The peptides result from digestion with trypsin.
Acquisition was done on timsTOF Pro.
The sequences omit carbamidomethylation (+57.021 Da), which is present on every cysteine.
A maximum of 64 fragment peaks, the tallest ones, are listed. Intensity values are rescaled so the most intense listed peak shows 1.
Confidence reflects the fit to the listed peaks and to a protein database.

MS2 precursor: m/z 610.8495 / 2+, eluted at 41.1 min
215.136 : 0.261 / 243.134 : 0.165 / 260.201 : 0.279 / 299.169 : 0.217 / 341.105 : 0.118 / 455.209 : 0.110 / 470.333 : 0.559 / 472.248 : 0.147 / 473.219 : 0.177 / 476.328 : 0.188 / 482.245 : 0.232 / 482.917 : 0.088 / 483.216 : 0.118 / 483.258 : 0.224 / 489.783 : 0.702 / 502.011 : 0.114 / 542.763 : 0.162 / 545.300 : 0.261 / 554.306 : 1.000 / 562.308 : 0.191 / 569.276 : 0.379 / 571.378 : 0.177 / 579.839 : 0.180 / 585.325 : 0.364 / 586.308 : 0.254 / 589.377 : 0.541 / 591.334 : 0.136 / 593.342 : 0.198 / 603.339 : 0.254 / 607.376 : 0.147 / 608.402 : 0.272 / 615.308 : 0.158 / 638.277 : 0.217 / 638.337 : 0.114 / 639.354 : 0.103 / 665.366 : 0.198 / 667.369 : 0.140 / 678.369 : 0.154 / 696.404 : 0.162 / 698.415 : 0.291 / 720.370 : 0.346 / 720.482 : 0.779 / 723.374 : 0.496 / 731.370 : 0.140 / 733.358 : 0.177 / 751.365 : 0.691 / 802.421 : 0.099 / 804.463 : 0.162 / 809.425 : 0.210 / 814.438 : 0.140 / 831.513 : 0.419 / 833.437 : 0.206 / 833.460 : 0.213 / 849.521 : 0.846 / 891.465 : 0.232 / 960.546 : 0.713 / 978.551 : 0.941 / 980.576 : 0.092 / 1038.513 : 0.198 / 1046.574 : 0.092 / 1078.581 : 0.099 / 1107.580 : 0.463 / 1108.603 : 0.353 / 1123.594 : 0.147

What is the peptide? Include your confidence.
IEEEIHPILK
Estimated confidence: almost certain

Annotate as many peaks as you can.
a2 = 215.136 | b2 = 243.134 | y2 = 260.201 | y4 = 470.333 | b8-H2O++ = 472.248 | b4-H2O = 483.216 | y8++ = 489.783 | y9-H2O++ = 545.300 | y9++ = 554.306 | y6 = 720.482 | b6-H2O = 733.358 | b6 = 751.365 | y7-H2O = 831.513 | y7 = 849.521 | y8-H2O = 960.546 | y8 = 978.551

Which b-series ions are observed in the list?
b2 and b6.